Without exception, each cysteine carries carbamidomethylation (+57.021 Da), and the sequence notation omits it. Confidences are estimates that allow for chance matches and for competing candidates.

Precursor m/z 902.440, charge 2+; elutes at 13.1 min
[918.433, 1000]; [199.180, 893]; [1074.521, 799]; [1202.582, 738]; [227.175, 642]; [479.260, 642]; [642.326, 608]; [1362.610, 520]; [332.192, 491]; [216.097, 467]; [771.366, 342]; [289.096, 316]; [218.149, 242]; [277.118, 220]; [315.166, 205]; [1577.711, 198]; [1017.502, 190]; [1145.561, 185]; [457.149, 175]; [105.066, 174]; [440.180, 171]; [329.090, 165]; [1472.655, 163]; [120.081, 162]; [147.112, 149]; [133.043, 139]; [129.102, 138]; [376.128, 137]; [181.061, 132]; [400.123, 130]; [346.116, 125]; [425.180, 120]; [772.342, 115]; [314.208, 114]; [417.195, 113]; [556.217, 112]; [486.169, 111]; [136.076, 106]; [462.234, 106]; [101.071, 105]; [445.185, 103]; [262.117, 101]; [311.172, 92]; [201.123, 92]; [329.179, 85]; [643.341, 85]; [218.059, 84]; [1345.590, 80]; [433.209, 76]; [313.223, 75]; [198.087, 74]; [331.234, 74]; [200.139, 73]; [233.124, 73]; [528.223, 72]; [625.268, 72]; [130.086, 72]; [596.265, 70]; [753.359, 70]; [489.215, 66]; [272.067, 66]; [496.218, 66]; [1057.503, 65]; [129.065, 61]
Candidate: ILSQCGAGVFEYFNAK (99%)
Matched intensity: 86%
Backbone bonds with an ion: 14 of 15
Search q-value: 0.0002
Stretches of unproven order: none
Peak assignments:
  101.071 Imm-Q
  120.081 Imm-F
  129.065 int GA
  129.102 y1-H2O
  130.086 y1-NH3
  133.043 Imm-C(cam)
  136.076 Imm-Y
  147.112 y1
  198.087 int SQ-H2O
  199.180 a2
  200.139 y2-H2O
  201.123 y2-NH3
  216.097 int SQ
  218.059 int CG
  218.149 y2
  227.175 b2
  262.117 int FN
  277.118 int FE
  289.096 int QC
  311.172 int LSQ-H2O
  314.208 b3
  315.166 y3-NH3
  329.179 int LSQ
  332.192 y3
  346.116 int QCG
  376.128 int SQC
  425.180 int YFN
  433.209 int GVFE
  440.180 int FEY
  462.234 y4-NH3
  479.260 y4
  489.215 int LSQC
  496.218 int YFNA
  642.326 y5
  753.359 y6-H2O
  771.366 y6
  918.433 y7
  1017.502 y8
  1057.503 y9-NH3
  1074.521 y9
  1145.561 y10
  1202.582 y11
  1345.590 y12-NH3
  1362.610 y12
  1472.655 y13-H2O
  1577.711 y14

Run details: Peptides were produced with trypsin as the protease. Instrument = Orbitrap Fusion Lumos.